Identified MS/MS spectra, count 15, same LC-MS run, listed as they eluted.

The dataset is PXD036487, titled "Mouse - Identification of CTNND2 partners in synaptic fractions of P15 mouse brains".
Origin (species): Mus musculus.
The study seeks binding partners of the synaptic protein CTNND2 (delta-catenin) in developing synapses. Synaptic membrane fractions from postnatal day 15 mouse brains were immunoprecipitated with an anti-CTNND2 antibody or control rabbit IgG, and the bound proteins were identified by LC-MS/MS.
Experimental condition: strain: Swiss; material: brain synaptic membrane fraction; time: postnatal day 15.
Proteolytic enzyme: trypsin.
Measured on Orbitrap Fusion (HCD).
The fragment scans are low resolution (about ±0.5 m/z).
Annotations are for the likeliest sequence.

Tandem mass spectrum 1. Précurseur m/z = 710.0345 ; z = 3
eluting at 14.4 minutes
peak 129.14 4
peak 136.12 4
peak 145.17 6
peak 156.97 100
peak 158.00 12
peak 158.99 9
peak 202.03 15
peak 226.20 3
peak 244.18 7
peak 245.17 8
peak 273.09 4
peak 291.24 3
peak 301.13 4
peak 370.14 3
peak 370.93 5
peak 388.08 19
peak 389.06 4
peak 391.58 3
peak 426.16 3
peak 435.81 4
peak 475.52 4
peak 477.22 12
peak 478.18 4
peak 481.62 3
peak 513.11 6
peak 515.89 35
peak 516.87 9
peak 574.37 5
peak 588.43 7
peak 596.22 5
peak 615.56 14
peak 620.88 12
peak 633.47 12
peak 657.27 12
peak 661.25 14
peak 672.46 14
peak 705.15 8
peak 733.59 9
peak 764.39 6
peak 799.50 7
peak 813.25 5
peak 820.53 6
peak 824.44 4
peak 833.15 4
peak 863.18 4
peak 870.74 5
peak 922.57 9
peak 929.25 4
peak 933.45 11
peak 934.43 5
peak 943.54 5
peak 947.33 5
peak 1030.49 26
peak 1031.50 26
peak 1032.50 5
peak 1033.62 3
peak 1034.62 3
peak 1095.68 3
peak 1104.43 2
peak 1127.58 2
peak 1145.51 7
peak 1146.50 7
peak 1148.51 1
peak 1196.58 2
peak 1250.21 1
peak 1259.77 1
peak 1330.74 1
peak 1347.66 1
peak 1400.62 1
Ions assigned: 244.18 y2 +PK, 799.50 y8, 435.81 y9++ +A, 1104.43 y11 +AY, 588.43 y12++ +A, 477.22 b10++, 513.11 b11++ +A, 1095.68 b12 +A, 1400.62 b15 +YAA, 129.14 y1-H2O, 226.20 y2-H2O, 620.88 b13-H2O++, 370.14 a3, 672.46 y21+++ or y14-H2O++, 136.12 Y immonium
Assignment: LQRGGSAPEGAAYAAPRGSSPK - probable

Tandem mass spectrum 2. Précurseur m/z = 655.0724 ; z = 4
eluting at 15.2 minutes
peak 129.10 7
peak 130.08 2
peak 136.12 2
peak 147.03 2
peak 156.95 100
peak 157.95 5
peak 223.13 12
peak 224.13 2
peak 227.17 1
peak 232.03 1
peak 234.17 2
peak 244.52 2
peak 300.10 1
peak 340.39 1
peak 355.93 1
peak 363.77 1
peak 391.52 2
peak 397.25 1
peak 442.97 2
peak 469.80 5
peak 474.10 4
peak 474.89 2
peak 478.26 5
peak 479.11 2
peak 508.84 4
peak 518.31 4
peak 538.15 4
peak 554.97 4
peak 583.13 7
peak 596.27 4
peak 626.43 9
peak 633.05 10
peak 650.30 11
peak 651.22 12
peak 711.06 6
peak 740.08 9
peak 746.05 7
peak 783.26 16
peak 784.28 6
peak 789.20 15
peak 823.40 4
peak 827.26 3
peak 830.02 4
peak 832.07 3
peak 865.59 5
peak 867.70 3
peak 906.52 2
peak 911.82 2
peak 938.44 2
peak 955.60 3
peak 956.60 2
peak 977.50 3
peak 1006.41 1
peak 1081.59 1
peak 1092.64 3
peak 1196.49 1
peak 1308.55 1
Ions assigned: 977.50 y9, 1092.64 y10 +D, 1308.55 y12 +SE, 783.26 y15++ +LSG, 832.07 y16++ +P, 867.70 y17++ +A, 442.97 b8++, 955.60 b9 +A, 478.26 b9++, 129.10 y1-H2O, 650.30 b6-H2O, 938.44 b9-NH3, 956.60 b9 13C
Assignment: KTARPNSEAPLSGSEDADDSNKLSK - secure

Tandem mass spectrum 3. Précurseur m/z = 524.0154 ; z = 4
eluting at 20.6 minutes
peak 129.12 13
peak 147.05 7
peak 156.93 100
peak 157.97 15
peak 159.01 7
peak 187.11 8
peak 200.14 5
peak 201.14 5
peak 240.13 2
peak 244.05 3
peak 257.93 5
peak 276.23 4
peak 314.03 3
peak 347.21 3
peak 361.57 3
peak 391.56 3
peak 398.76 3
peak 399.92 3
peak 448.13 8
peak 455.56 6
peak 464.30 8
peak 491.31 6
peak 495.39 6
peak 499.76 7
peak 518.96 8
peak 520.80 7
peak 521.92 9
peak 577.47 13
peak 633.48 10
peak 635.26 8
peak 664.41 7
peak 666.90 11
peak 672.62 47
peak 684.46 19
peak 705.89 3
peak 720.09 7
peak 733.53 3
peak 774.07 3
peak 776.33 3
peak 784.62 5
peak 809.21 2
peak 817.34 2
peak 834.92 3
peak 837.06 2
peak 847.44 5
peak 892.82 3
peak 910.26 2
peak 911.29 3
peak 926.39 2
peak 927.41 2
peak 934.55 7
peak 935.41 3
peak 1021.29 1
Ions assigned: 147.05 y1 +K, 635.26 y6, 200.14 b3++ +KNR, 927.41 b9, 464.30 b9++, 664.41 b13++, 129.12 y1-H2O
Assignment: KNRSDIAAAQQSGMSLSNSK - probable

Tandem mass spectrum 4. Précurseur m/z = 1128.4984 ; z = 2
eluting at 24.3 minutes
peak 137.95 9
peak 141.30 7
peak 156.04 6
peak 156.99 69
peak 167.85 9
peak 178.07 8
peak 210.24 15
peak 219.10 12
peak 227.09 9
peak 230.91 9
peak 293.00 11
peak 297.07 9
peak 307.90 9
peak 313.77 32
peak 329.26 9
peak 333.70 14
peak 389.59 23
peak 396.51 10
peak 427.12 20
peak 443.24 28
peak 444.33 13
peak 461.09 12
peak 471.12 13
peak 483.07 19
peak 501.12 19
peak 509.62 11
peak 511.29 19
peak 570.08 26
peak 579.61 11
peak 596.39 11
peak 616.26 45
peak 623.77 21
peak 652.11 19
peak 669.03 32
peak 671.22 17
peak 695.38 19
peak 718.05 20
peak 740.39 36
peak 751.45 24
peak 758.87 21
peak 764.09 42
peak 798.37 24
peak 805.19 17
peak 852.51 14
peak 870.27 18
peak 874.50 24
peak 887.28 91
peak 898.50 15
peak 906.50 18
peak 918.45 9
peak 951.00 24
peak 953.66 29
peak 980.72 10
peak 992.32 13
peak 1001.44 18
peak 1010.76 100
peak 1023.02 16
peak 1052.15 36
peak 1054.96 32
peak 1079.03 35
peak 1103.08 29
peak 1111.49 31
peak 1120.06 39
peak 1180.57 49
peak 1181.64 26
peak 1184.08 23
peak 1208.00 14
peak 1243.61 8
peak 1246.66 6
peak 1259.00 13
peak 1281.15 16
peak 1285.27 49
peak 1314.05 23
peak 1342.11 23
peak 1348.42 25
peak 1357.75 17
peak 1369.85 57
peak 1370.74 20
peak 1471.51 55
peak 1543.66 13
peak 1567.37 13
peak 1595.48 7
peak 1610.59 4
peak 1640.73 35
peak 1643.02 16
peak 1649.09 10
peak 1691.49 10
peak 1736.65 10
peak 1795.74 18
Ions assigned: 219.10 y2 +AE, 461.09 y5 +QGG, 887.28 y9, 1246.66 y13, 1543.66 y16 +PAE, 1640.73 y17 +P, 230.91 b2 +ET, 501.12 b5 +KAA, 616.26 b6 +D, 1369.85 b14, 1595.48 b16 +PE, 1795.74 b18 +AE, 898.50 b18++, 443.24 y5-H2O, 870.27 y9-NH3, 695.38 b7-H2O, 992.32 b10-H2O, 1010.76 b10 or b21-H2O++, 1054.96 b22++ or y22-H2O++, 1370.74 b14 13C
Assignment: ETKAADPPAENSSAPEAEQGGAE - probable

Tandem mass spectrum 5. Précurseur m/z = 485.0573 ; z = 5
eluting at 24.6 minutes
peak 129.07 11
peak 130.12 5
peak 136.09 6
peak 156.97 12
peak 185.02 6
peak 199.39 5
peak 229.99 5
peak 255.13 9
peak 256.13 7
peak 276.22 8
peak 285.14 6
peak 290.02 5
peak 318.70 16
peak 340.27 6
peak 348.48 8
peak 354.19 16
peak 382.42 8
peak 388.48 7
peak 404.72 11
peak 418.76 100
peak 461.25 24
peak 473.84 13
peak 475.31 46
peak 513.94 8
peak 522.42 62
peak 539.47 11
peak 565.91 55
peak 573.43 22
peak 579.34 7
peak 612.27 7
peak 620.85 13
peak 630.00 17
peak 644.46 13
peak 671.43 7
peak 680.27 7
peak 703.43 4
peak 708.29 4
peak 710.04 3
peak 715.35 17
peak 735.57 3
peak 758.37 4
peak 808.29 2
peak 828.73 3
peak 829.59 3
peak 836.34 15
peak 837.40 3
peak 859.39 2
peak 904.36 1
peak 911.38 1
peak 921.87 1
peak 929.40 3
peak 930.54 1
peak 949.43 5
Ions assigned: 703.43 y7, 859.39 y8 +R, 473.84 y9++ +S, 522.42 y10++ +P, 565.91 y11++ +S, 630.00 y12++ +Q, 680.27 y13++ +T, 579.34 b5, 318.70 b6++ +G, 354.19 b7++ +A, 836.34 b8 +E, 418.76 b8++, 949.43 b9 +I, 475.31 b9++, 156.97 y1-H2O, 255.13 y2-NH3, 929.40 y9-NH3, 620.85 y12-H2O++, 573.43 b11-H2O++, 837.40 b8 13C, 930.54 y9-NH3 13C
Assignment: ARVDHGAEIITQSPSRSSVASPR - secure

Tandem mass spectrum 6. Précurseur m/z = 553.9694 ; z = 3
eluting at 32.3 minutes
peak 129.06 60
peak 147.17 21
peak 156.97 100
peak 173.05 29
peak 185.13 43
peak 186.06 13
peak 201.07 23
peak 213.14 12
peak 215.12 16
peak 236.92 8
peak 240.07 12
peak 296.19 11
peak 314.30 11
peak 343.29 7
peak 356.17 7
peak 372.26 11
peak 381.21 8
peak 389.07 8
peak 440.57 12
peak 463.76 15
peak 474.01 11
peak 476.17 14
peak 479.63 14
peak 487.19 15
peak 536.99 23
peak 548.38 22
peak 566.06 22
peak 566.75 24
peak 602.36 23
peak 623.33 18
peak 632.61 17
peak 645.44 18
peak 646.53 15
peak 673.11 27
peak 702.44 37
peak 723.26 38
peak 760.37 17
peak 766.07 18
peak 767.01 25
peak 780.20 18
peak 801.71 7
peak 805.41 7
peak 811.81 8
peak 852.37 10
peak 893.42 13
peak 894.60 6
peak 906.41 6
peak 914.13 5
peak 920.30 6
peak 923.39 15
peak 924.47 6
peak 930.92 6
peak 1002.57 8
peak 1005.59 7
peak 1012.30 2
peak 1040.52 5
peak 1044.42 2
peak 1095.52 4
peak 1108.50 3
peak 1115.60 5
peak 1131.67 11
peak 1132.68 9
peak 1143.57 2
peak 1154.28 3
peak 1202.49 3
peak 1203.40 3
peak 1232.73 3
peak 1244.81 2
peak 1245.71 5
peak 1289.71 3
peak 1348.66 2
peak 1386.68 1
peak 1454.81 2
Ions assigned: 147.17 y1 +K, 389.07 y3 +LE, 673.11 y5 +QR, 760.37 y6 +S, 1002.57 y8 +EL, 1131.67 y9 +E, 566.75 y9++, 1202.49 y10 +A, 1289.71 y11 +S, 645.44 y11++, 1115.60 b10, 129.06 y1-H2O, 240.07 b2-H2O, 343.29 a3, 1132.68 y9 13C
Assignment: KELSAEELSQRLEK - secure

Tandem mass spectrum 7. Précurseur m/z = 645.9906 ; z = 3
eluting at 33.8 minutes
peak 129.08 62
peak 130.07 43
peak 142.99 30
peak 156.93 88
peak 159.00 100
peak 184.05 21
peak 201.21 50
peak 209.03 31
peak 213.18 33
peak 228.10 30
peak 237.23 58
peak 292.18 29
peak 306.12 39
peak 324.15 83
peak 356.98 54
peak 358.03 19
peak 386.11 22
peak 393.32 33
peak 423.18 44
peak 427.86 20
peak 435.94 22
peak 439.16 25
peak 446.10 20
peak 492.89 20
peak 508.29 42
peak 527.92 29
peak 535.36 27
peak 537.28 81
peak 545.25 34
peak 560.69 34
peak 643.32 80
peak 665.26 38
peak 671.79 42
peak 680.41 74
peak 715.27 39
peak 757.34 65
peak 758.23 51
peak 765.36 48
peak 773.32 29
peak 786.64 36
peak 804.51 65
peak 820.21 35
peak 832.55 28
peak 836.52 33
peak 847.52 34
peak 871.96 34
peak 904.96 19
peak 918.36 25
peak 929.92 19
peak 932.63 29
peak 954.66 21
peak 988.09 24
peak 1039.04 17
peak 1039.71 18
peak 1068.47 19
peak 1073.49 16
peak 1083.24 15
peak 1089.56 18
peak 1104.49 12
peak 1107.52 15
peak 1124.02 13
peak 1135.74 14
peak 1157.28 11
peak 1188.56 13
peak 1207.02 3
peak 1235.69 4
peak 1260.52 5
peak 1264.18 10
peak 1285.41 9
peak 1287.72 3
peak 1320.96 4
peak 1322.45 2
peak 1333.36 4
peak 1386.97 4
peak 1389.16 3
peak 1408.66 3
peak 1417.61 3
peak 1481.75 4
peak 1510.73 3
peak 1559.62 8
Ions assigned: 847.52 y7, 1073.49 y9 +PE, 537.28 y9++, 1285.41 y11 +PD, 643.32 y11++, 757.34 y13++ +PM, 324.15 b3 +SVH, 423.18 b4 +V, 1089.56 b10, 545.25 b10++, 129.08 y1-H2O, 306.12 b3-H2O, 159.00 a2, 1188.56 y10 or b11
Assignment: SVHVPMPDPEVQERTSK - probable

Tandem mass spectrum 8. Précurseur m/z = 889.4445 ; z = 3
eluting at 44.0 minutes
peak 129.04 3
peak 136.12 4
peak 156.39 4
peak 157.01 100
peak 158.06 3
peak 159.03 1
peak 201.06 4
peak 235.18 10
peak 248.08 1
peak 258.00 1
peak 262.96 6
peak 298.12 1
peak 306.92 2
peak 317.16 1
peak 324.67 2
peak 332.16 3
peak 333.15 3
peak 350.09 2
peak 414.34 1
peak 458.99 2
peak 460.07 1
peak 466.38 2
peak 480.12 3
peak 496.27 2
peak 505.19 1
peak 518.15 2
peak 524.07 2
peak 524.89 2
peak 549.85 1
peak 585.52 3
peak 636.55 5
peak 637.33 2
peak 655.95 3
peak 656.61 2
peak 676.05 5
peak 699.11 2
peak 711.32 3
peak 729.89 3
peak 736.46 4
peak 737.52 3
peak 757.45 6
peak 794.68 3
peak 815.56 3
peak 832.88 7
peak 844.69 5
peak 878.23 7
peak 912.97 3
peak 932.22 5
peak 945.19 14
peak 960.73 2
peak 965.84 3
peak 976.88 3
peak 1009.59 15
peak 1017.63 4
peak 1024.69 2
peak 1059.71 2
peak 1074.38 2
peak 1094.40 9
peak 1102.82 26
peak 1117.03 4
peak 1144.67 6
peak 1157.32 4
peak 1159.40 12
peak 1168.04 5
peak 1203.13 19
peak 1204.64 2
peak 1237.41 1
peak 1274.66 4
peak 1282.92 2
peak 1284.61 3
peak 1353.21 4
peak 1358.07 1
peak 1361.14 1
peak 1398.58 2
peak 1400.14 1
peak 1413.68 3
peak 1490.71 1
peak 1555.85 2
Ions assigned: 636.55 y13++, 844.69 y17++, 945.19 y19++ +NS, 1009.59 y20++ +E, 1102.82 y22++ +GE, 1159.40 y23++ +L, 262.96 b2 +VY, 157.01 y1-H2O, 1094.40 y22-NH3++, 332.16 b3-H2O, 235.18 a2, 136.12 Y immonium
Assignment: VYSLGEENSTNNSTGQSRAVIAAAAR - secure

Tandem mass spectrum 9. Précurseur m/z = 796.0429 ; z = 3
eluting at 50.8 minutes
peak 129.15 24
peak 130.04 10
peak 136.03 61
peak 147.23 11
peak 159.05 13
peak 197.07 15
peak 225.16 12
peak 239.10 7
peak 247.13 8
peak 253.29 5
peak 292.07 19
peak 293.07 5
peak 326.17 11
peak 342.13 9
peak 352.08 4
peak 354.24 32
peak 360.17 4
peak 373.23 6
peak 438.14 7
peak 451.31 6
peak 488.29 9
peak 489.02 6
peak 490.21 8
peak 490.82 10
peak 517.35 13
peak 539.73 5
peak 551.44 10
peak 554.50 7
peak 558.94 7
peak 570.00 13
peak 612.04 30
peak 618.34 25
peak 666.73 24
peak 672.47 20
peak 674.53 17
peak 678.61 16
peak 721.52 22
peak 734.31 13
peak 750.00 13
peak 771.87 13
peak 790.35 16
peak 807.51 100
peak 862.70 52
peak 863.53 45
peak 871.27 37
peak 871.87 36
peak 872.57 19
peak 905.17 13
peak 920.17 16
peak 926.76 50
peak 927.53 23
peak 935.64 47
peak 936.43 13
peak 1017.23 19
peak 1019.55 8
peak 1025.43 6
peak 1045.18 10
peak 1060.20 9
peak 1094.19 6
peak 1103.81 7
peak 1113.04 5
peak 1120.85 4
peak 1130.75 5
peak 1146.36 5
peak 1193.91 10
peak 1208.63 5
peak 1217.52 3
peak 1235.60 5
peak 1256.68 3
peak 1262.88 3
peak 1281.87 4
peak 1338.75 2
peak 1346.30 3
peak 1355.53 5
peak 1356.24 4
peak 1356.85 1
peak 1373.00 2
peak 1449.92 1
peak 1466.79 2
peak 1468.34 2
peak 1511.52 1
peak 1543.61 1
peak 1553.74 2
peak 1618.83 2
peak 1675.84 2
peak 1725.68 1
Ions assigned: 147.23 y1 +K, 490.21 y9++, 554.50 y10++ +K, 612.04 y11++ +D, 1466.79 y13 +ED, 734.31 y13++, 807.51 y14++ +F, 871.27 y15++ +Q, 935.64 y16++ +Q, 1017.23 y17++ +Y, 678.61 y17+++, 721.52 y18+++ +E, 225.16 b2 +[Gln->pyro-Glu]-QL, 354.24 b3 +E, 517.35 b4 +Y, 920.17 b7 +QQF, 1120.85 b19++, 129.15 y1-H2O, 862.70 y15-H2O++, 1146.36 b9-H2O, 197.07 a2, 326.17 a3 or y6++, 790.35 prec-H2O+++, 136.03 Y immonium
Assignment: [Gln->pyro-Glu]-QLEYQQFEDDKLSQRSSSSK - secure

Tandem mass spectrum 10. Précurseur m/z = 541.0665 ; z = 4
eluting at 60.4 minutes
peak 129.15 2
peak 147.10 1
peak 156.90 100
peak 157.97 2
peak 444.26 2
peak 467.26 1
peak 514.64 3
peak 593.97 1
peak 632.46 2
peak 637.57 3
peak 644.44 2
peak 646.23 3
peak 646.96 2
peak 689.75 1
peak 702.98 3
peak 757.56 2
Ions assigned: 444.26 y4, 644.44 y6 +SL, 156.90 b2++ +RR, 646.23 b12++, 702.98 b13++ +L, 637.57 b12-H2O++
Assignment: RRQQPPLGPSSSLLSLPSLK - probable

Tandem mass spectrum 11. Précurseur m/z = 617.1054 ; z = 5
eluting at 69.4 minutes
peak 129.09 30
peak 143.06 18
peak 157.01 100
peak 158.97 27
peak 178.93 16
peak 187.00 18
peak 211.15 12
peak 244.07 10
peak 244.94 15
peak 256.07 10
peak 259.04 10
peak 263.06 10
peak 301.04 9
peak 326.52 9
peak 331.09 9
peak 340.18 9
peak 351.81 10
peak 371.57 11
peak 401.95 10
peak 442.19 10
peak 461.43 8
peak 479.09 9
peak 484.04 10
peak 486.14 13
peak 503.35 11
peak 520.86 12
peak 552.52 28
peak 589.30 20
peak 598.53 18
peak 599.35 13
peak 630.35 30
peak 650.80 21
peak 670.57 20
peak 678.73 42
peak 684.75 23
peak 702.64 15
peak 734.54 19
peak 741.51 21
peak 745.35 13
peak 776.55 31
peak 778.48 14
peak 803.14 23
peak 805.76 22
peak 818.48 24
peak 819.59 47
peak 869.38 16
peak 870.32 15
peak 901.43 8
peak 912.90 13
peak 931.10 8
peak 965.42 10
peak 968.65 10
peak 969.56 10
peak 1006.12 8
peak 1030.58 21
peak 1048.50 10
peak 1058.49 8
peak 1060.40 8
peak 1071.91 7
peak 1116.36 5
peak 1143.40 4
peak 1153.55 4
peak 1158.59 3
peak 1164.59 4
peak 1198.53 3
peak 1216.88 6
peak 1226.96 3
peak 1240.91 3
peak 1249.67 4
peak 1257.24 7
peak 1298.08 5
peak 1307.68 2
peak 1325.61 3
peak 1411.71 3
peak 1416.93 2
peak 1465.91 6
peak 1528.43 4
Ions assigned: 741.51 y6, 371.57 y6++, 869.38 y7 +K, 479.09 y8++ +S, 552.52 y9++ +F, 1216.88 y10 +L, 818.48 y14++, 678.73 y17+++ +PWD, 1298.08 y22++, 340.18 b3 +KNP, 244.07 b4++ +F, 745.35 b6 +EE, 1048.50 b9 +SSE, 129.09 y1-H2O, 901.43 b8-H2O, 1030.58 b9-H2O, 158.97 W immonium
Assignment: KNPFEESSEPWDSSMNLFSKPIEVRK - probable

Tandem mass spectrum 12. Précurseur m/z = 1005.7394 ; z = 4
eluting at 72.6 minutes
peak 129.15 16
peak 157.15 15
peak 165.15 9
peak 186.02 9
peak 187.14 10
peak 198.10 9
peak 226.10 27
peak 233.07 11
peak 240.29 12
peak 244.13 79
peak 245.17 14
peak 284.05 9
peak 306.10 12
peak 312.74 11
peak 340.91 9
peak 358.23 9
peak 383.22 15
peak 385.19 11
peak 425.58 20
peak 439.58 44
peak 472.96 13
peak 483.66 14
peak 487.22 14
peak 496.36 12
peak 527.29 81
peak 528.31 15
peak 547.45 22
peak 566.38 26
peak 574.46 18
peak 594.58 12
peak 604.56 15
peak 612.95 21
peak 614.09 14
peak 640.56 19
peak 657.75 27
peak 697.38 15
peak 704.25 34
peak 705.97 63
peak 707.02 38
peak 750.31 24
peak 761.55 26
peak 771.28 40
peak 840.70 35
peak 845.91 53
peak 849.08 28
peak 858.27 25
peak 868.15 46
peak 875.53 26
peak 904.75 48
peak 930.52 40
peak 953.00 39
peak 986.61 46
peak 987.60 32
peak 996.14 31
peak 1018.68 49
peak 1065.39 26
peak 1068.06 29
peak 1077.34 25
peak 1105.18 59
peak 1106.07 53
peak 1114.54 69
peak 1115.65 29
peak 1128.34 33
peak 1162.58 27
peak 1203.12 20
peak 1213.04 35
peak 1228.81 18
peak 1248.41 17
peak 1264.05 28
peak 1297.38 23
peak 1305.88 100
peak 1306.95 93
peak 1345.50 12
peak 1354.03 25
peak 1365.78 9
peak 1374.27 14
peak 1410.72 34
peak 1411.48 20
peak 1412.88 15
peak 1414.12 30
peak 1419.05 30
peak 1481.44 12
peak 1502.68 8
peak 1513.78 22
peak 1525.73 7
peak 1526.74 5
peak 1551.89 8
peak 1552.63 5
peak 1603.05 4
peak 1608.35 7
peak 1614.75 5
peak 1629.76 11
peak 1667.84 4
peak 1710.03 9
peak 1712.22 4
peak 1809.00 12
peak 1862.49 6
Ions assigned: 527.29 y5, 986.61 y10, 1114.54 y11 +Q, 1410.72 y14 +PQA, 705.97 y14++, 1525.73 y15 +D, 439.58 b8++, 704.25 b13++, 761.55 b14++ +D, 1809.00 b16 +WT, 1105.18 b20++, 1213.04 b22++ +TN, 1248.41 b23++ +A, 1305.88 b24++ +D, 1354.03 b25++ +P, 129.15 y1-H2O, 383.22 b4-NH3, 226.10 b3-H2O or y2-H2O, 244.13 y2 or b3, 528.31 y5 13C, 987.60 y10 13C, 1115.65 y11 13C, 1526.74 y15 13C
Assignment: AATRHVIQIESAEDWTAEEATNADPQAQGAMSLPSVPK - probable

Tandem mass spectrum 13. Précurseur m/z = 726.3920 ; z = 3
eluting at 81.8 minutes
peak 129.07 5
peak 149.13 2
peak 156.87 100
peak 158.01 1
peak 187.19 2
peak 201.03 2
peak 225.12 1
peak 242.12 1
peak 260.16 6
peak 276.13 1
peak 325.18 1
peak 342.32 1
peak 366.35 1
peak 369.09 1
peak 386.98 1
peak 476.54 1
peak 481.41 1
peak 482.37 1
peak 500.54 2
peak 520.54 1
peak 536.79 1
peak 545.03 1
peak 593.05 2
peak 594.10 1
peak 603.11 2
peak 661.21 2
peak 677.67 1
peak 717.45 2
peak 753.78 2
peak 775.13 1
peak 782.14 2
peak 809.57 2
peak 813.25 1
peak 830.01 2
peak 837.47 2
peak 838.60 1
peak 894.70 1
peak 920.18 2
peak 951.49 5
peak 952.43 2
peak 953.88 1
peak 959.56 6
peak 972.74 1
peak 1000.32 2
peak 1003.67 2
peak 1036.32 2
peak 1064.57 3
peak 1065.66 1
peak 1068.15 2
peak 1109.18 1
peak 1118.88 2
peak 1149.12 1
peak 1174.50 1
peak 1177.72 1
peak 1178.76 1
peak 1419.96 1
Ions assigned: 951.49 y8, 1064.57 y9 +L, 1000.32 b8, 129.07 y1-H2O, 830.01 y14-H2O++, 952.43 y8 13C, 1065.66 y9 13C
Assignment: MQLQQELELLNAYQSKIK - probable

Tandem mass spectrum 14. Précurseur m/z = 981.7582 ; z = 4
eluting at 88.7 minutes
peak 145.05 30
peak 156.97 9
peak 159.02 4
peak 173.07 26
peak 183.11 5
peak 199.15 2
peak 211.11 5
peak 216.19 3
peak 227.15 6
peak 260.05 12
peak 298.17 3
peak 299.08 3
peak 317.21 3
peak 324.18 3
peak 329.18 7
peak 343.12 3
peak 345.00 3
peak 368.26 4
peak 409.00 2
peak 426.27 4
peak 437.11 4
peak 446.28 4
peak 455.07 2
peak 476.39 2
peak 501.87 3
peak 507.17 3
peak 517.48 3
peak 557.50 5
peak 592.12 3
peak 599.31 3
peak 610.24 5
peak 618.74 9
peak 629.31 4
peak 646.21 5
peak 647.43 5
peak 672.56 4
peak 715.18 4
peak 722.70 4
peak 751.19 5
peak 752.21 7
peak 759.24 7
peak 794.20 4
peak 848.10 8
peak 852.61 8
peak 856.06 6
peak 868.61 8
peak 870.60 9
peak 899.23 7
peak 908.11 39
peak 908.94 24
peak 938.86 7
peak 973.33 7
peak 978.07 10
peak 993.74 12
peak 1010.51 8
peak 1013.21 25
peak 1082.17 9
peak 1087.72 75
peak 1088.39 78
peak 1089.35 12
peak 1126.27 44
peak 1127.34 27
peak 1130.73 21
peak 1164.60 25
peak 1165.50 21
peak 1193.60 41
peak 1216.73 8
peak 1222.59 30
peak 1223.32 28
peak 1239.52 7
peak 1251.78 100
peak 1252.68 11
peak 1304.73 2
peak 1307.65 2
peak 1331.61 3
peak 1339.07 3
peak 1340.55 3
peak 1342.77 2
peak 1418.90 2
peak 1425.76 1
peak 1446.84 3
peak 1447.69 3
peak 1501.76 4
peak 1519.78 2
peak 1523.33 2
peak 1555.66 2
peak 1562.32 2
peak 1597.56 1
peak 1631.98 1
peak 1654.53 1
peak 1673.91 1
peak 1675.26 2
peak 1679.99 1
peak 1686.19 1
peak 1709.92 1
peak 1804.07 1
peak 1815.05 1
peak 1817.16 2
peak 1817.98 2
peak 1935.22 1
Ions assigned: 317.21 y3 +GLK, 446.28 y4 +E, 672.56 y6 +II, 908.11 y16++, 1013.21 y18++ +PI, 1126.27 y20++ +PE, 1087.72 y29+++, 1130.73 y30+++ +E, 1164.60 y31+++ +T, 1193.60 y32+++ +S, 1251.78 y34+++ +SS, 173.07 b2 +TA, 1562.32 b29++, 329.18 b4-H2O, 646.21 b7-H2O, 145.05 a2, 507.17 a6, 260.05 y2 or b3, 1222.59 y33+++ or b34+++
Assignment: TASSSTEPSVSRQLLEPEPIPLSKEADSWEIIEGLK - secure

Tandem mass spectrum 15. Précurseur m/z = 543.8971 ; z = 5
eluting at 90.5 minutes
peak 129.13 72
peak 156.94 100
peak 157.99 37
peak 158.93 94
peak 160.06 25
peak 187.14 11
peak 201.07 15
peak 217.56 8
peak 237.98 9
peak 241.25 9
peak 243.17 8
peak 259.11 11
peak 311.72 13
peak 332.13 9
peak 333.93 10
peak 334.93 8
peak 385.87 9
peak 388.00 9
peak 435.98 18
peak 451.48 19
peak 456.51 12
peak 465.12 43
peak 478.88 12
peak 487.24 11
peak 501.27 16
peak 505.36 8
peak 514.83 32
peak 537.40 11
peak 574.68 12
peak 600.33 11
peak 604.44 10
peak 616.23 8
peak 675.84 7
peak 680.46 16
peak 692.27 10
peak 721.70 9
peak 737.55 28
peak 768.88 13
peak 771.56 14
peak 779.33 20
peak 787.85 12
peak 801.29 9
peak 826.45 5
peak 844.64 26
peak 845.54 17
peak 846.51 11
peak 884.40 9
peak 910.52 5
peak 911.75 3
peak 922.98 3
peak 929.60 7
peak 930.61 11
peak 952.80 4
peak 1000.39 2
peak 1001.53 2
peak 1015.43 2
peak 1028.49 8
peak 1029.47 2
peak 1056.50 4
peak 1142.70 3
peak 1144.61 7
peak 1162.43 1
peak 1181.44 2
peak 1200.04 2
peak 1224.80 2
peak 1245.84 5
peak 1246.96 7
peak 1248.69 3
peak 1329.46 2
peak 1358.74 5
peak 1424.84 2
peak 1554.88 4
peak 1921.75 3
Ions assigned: 604.44 y6, 1144.61 y11, 1245.84 y12 +T, 1358.74 y13 +I, 737.55 y14++ +D, 787.85 y15++ +T, 844.64 y16++ +L, 801.29 b7, 929.60 b8 +Q, 465.12 b8++, 1028.49 b9 +V, 514.83 b9++, 1056.50 b19++, 129.13 y1-H2O, 1224.80 b11-H2O, 1554.88 b14-NH3, 779.33 y15-H2O++ or y15-NH3++
Assignment: KTAHSFEQVLTDITDAIKLDSGVVK - secure